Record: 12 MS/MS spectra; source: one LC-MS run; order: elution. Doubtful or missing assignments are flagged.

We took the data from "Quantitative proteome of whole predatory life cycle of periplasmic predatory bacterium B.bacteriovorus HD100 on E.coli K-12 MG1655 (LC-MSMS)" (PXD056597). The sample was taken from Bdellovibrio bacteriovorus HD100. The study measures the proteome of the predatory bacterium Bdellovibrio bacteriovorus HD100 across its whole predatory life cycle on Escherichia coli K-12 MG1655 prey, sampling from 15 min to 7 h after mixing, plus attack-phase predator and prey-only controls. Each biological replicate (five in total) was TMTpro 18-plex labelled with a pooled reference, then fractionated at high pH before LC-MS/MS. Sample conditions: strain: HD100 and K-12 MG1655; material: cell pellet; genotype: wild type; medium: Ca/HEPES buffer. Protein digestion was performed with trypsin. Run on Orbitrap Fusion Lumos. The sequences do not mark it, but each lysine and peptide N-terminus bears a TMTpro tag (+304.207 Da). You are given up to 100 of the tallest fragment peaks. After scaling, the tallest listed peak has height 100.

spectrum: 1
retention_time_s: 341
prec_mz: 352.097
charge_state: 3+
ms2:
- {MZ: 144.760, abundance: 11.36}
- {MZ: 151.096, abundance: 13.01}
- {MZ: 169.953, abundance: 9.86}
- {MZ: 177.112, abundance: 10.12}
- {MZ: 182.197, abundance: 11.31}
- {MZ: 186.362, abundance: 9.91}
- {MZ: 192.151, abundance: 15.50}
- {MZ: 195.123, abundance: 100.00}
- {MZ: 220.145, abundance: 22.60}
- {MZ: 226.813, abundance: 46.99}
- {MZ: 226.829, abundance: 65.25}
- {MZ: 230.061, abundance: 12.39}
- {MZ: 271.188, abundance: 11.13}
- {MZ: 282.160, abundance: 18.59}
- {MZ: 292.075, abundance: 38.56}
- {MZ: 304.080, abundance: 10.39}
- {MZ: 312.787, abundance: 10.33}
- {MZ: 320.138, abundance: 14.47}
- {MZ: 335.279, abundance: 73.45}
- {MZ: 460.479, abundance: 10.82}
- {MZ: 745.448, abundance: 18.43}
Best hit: unassigned

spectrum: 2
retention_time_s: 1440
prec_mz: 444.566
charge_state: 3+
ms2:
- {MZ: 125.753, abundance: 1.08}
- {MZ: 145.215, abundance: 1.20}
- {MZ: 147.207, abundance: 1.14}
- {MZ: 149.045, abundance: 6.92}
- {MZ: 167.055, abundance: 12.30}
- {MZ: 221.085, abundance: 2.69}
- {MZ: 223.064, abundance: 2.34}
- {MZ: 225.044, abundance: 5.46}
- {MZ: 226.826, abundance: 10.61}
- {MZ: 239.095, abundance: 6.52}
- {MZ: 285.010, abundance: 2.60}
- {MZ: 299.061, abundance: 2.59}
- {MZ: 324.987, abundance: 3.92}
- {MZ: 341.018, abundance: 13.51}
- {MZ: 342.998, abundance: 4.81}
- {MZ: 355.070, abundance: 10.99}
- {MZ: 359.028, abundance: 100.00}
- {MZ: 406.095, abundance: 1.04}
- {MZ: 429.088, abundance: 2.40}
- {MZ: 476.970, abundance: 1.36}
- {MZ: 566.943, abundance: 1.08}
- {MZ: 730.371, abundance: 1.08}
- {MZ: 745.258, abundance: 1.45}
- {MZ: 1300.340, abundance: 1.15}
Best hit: unidentified

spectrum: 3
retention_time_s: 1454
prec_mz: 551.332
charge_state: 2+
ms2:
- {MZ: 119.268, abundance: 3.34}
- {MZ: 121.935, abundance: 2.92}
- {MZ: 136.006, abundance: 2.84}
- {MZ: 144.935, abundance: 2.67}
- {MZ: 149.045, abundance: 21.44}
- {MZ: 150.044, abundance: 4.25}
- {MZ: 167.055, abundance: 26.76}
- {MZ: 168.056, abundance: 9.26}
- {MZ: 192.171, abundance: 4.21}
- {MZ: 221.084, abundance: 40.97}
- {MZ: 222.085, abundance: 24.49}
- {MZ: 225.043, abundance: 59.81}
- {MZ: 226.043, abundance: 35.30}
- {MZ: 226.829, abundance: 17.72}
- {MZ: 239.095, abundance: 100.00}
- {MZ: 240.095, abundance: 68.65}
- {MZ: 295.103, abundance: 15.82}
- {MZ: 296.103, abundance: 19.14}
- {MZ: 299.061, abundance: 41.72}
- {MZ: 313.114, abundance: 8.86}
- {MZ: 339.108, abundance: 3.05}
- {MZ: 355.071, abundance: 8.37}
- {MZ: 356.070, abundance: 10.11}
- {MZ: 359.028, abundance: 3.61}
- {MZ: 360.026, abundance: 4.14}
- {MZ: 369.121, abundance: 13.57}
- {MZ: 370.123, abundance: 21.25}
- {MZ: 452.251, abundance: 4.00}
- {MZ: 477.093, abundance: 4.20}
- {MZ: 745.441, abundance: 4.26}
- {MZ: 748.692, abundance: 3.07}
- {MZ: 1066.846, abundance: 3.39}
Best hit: no confident match

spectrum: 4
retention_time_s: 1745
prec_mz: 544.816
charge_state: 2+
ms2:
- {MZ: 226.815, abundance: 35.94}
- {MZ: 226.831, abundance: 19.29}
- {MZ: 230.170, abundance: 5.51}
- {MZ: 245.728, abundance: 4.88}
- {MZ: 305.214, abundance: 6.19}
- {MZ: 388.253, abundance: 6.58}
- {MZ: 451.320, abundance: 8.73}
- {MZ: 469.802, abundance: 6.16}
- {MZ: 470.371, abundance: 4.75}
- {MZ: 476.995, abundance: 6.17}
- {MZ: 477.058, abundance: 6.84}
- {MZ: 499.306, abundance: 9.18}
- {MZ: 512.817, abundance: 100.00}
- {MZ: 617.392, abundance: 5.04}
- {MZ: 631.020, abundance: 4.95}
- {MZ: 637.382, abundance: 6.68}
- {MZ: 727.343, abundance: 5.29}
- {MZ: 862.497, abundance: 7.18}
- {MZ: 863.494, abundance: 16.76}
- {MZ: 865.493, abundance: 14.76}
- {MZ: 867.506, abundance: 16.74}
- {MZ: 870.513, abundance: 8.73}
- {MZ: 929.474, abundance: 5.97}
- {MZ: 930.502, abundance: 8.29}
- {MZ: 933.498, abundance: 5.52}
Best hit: no peptide assigned

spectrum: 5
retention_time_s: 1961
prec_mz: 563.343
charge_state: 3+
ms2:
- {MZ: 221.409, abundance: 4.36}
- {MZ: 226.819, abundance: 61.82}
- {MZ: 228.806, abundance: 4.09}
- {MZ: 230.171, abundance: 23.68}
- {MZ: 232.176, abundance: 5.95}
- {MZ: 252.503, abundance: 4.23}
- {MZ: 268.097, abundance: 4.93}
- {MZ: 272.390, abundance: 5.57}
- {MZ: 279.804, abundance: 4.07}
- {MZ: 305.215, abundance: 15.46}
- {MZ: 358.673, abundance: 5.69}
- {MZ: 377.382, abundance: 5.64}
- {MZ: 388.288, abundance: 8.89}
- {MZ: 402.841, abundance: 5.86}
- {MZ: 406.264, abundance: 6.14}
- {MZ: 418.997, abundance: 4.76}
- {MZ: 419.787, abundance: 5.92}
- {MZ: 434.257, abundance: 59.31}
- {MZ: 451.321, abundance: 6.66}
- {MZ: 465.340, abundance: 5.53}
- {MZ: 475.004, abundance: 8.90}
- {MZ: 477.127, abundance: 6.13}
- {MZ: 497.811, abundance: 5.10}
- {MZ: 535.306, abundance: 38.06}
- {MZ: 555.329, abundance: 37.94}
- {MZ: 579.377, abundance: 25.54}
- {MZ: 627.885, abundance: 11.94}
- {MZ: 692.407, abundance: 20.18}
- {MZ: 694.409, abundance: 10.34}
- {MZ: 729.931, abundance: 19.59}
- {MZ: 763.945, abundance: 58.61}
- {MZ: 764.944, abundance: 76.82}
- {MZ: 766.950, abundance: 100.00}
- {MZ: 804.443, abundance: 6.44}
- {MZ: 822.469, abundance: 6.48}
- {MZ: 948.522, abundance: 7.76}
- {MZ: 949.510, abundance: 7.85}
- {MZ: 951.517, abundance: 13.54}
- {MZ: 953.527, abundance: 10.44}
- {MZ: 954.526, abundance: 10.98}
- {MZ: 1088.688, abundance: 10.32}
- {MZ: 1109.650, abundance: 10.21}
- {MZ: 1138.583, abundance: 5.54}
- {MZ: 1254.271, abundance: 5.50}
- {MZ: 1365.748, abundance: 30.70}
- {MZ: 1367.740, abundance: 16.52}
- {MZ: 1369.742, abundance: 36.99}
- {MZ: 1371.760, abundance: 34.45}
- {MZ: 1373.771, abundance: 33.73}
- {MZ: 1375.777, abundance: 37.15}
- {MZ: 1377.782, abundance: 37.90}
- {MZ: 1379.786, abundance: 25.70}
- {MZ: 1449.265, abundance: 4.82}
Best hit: KGEADQK
Conf.: 0.55
Interpreted peaks:
305.215	cleaved tag
451.321	y1
497.811	b4 2+
555.329	b5 2+
579.377	y2
694.409	y3
951.517	y6
1109.650	b5

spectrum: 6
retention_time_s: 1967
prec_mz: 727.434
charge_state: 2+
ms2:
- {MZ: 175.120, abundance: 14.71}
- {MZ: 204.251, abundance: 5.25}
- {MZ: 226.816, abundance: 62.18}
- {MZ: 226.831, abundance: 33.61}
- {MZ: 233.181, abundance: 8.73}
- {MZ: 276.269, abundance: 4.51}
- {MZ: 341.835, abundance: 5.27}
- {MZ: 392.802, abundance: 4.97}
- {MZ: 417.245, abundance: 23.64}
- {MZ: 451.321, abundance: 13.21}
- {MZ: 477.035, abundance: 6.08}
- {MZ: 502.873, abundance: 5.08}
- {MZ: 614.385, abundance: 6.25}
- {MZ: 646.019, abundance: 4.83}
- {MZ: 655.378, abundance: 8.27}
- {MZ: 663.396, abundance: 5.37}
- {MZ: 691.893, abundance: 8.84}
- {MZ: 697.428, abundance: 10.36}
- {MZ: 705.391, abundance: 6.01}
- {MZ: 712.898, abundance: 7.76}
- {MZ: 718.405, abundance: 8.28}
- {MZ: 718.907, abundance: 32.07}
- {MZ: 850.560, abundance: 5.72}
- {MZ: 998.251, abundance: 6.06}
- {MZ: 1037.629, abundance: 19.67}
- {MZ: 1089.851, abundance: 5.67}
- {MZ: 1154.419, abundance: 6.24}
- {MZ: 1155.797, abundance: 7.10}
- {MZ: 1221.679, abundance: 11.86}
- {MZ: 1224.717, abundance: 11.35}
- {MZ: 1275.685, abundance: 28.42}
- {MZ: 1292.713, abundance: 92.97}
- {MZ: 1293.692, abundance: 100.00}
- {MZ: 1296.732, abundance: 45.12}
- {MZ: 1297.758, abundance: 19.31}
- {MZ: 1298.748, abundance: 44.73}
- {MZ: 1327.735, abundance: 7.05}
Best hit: no reliable match

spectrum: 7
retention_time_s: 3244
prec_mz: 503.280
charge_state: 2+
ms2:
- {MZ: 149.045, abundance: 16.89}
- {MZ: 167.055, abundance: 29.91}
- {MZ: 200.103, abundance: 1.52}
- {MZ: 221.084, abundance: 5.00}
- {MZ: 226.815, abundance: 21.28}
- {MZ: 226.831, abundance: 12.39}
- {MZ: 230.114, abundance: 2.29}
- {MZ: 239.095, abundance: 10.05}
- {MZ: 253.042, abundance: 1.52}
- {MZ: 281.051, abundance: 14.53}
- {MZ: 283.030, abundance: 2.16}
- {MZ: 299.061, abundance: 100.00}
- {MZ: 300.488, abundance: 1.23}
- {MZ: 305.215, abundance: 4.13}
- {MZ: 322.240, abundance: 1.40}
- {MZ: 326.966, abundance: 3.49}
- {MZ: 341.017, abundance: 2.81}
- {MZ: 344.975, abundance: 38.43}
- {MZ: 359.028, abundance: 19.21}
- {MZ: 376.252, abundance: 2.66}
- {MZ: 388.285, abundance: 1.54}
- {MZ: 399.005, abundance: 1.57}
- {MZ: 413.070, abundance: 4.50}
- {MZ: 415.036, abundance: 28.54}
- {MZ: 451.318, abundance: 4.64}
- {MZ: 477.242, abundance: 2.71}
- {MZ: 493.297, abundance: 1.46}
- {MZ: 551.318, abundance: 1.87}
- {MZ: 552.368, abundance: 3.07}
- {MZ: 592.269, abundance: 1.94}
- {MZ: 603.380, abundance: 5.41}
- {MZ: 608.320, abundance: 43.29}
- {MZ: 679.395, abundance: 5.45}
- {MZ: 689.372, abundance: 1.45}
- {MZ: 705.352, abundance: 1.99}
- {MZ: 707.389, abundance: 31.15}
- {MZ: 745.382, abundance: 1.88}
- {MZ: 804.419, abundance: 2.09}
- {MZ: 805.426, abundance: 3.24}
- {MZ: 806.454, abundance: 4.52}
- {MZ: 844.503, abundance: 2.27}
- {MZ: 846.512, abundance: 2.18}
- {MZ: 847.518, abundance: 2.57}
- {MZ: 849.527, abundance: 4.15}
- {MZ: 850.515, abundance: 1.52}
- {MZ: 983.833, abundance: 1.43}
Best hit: not identified

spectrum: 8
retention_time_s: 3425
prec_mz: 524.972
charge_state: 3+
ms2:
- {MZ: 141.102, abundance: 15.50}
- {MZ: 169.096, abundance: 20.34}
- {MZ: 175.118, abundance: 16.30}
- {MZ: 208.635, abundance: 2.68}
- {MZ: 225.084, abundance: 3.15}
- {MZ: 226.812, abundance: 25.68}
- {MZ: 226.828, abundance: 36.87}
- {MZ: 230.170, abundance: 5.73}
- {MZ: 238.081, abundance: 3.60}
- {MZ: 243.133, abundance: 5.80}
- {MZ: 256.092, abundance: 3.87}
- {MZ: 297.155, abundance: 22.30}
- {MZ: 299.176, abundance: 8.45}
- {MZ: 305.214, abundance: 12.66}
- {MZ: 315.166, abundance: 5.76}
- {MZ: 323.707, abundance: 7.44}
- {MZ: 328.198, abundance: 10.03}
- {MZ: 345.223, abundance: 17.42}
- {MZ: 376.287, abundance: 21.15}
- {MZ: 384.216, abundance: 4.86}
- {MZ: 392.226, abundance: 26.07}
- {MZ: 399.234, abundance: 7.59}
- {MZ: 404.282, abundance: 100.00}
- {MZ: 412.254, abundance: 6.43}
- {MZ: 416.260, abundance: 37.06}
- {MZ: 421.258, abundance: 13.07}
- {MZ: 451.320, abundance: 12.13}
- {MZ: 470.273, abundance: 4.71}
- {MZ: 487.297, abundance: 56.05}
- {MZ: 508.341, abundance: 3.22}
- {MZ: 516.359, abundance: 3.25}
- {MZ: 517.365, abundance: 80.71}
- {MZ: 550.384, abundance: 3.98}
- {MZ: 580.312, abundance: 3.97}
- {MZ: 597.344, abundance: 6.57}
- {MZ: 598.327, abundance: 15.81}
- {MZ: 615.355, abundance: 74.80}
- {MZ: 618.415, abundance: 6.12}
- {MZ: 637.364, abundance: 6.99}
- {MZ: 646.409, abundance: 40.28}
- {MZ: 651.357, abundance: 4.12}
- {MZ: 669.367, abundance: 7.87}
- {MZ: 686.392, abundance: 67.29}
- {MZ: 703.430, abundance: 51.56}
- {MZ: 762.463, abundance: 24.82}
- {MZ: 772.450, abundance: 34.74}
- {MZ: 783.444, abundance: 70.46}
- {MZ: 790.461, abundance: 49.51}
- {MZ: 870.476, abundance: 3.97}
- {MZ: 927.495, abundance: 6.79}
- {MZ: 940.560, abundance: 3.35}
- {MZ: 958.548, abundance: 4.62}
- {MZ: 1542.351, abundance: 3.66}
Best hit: VIEGSPAQAAGLR
Conf.: 0.99
Cleavages seen: 11 of 12; Order not fixed by the main ion series: G11-L12
Interpreted peaks:
141.102	internal PA-CO
169.096	internal PA
175.118	y1
208.635	y4 2+
243.133	internal IE
297.155	internal PAQ
305.214	cleaved tag
328.198	y3-NH3
345.223	y3
376.287	a1
392.226	y8 2+
399.234	y4-NH3
404.282	b1
416.260	y4
470.273	y5-NH3
487.297	y5
517.365	b2
598.327	y6-NH3
615.355	y6
618.415	a3
646.409	b3
669.367	y7-NH3
686.392	y7
703.430	b4
762.463	a5
772.450	b5-H2O
783.444	y8
790.461	b5
870.476	y9
927.495	y10
958.548	b7

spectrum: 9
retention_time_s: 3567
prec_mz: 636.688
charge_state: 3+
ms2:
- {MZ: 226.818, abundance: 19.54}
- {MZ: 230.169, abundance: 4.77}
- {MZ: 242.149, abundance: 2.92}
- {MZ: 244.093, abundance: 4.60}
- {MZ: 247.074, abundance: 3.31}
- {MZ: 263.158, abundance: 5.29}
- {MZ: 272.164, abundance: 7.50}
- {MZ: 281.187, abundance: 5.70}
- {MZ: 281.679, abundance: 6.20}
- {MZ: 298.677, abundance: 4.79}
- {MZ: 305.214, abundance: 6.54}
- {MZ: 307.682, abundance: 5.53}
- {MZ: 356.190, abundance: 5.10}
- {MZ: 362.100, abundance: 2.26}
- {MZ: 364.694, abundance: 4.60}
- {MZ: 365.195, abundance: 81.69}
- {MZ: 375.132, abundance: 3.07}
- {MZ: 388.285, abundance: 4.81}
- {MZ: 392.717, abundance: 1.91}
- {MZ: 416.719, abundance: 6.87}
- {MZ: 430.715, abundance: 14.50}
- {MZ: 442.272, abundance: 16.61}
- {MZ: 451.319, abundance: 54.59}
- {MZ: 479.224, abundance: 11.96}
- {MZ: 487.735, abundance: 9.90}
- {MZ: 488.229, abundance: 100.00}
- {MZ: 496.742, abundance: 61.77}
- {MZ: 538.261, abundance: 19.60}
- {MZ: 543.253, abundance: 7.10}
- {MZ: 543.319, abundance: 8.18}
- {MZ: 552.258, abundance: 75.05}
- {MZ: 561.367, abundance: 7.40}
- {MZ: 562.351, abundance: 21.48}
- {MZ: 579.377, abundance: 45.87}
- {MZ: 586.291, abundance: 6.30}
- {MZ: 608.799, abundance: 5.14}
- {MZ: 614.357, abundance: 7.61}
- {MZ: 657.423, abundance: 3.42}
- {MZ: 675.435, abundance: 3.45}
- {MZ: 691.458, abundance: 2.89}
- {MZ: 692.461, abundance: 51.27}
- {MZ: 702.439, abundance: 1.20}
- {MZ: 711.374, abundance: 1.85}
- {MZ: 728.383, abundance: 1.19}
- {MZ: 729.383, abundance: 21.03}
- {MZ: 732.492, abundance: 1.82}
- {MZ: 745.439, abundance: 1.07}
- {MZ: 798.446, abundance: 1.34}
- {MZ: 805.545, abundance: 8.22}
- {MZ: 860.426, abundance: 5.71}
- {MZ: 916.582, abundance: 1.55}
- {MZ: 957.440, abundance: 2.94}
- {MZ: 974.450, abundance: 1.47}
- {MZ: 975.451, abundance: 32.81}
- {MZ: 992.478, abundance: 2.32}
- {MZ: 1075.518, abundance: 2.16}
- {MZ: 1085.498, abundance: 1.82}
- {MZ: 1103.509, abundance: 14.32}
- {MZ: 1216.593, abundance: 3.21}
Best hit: HTADMDQILQK
Conf.: 0.99
Cleavages seen: 10 of 10; Order not fixed by the main ion series: none
Interpreted peaks:
242.149	internal QI
244.093	internal DQ
247.074	internal DM
263.158	b2-H2O 2+
272.164	b2 2+
281.679	y2-NH3 2+
298.677	b3-H2O 2+
305.214	cleaved tag
307.682	b3 2+
356.190	b4-H2O 2+
362.100	internal DMD
365.195	b4 2+
375.132	internal MDQ
430.715	b5 2+
442.272	b1
451.319	y1
479.224	b6-H2O 2+
488.229	b6 2+
543.253	b7-H2O 2+
543.319	b2
552.258	b7 2+
561.367	y2-H2O
562.351	y2-NH3
579.377	y2
608.799	b8 2+
614.357	b3
675.435	y3-NH3
692.461	y3
711.374	b4-H2O
729.383	b4
805.545	y4
860.426	b5
916.582	y5-NH3
957.440	b6-H2O
975.451	b6
1075.518	a7
1085.498	b7-H2O
1103.509	b7
1216.593	b8

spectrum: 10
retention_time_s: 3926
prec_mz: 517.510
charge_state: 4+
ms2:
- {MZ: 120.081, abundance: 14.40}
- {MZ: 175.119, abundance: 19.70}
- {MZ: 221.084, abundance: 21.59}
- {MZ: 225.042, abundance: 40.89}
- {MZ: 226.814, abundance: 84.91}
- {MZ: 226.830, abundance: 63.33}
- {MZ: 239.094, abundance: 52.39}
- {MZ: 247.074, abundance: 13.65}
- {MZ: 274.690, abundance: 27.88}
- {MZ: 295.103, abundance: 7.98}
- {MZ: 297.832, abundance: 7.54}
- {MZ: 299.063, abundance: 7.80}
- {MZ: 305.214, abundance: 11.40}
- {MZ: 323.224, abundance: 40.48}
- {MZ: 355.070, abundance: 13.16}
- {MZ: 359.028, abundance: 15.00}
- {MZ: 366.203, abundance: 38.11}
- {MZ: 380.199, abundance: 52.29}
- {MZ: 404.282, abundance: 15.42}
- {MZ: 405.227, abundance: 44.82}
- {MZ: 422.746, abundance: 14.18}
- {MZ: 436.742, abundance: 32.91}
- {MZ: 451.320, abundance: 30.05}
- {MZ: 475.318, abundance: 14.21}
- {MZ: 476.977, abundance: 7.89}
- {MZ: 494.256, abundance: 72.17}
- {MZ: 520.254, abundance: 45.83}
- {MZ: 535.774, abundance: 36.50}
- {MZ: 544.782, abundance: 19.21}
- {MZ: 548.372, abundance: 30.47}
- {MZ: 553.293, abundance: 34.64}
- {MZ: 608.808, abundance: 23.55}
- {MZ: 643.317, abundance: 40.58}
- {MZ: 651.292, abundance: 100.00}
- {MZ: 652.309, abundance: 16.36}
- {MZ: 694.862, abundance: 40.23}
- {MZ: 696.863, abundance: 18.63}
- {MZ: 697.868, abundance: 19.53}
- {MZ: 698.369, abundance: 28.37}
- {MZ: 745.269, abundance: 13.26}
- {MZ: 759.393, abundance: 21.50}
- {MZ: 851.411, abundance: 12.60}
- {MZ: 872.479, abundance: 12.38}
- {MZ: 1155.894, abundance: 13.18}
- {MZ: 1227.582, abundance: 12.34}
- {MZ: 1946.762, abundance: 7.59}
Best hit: TSEHIDTQSIMDMVR
Conf.: 0.99
Cleavages seen: 9 of 14; Order not fixed by the main ion series: T1-H4, S9-I10, M13-V14
Interpreted peaks:
175.119	y1
247.074	internal MD
305.214	cleaved tag
380.199	b4 2+
405.227	y3
436.742	b5 2+
494.256	b6 2+
520.254	y4
535.774	b7-H2O 2+
544.782	b7 2+
608.808	b8 2+
643.317	b9-H2O 2+
651.292	y5
759.393	b4
851.411	y7
872.479	b5

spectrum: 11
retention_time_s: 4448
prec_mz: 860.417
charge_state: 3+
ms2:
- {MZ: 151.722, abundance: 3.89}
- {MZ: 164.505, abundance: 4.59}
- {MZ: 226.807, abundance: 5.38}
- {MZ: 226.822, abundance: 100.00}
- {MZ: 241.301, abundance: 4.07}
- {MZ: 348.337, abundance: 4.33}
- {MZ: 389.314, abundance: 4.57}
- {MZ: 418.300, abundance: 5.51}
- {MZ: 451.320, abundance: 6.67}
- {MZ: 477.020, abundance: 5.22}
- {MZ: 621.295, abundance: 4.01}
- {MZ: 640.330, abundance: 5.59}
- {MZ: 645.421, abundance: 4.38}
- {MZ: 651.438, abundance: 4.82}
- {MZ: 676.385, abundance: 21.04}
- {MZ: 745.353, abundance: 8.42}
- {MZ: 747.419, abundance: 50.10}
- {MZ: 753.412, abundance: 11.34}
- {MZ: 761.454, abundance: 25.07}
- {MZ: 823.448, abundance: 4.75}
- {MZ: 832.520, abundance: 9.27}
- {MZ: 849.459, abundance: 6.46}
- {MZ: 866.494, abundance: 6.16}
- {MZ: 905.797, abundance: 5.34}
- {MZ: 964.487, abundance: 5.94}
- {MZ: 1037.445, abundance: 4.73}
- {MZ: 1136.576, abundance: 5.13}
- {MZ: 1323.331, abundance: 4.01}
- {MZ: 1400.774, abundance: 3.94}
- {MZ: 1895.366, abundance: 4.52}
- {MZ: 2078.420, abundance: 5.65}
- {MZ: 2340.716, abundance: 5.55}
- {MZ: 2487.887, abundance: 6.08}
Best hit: no reliable match

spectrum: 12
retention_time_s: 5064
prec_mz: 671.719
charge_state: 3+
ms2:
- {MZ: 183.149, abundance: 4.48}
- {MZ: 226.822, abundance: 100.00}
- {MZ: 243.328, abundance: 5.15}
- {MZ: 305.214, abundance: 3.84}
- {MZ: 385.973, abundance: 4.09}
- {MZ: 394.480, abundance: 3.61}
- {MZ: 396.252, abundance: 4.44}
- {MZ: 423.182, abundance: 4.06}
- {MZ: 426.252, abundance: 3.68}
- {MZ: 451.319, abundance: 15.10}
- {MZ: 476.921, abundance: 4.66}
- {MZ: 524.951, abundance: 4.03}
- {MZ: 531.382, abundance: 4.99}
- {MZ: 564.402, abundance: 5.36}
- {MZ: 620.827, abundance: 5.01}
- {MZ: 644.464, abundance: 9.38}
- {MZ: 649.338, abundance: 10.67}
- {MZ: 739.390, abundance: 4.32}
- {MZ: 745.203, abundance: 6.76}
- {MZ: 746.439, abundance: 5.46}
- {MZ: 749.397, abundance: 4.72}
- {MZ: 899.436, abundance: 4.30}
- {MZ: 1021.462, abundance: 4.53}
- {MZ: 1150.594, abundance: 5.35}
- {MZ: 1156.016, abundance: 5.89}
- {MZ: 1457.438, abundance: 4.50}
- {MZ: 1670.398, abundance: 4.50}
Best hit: ILLM(+15.99)DDEIDALK
Conf.: 0.90
Cleavages seen: 5 of 11; Order not fixed by the main ion series: I1-L2, M4-E7, I8-A10
Interpreted peaks:
305.214	cleaved tag
451.319	y1
531.382	b2
564.402	y2
644.464	b3
1150.594	b7